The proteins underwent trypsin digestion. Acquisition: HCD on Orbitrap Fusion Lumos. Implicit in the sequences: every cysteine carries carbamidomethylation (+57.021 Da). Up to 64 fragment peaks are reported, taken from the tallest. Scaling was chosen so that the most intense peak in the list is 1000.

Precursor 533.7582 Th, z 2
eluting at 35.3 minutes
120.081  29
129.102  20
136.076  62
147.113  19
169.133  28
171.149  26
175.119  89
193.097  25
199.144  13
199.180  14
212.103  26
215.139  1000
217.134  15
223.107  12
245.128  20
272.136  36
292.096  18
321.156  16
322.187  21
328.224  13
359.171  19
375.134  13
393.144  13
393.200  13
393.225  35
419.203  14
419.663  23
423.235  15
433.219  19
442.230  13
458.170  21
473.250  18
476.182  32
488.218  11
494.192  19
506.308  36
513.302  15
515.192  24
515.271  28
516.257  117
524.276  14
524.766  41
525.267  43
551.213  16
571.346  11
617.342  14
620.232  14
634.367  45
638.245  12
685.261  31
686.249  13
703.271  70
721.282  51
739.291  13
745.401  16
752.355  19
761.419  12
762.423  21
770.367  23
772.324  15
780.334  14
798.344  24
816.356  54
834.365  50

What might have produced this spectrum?
1) SGM[Oxidation]TTGSTLPV	0.99

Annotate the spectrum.
215.139 = y(2), 292.096 = b(3), 328.224 = y(3), 375.134 = b(4)-H2O, 393.144 = b(4), 476.182 = b(5)-H2O, 494.192 = b(5), 551.213 = b(6), 620.232 = b(7)-H2O, 638.245 = b(7), 721.282 = b(8)-H2O, 739.291 = b(8), 834.365 = b(9)-H2O

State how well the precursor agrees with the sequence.
Calculation gives m/z 533.7579, hence an error of +0.6 ppm.

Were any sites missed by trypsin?
No missed sites.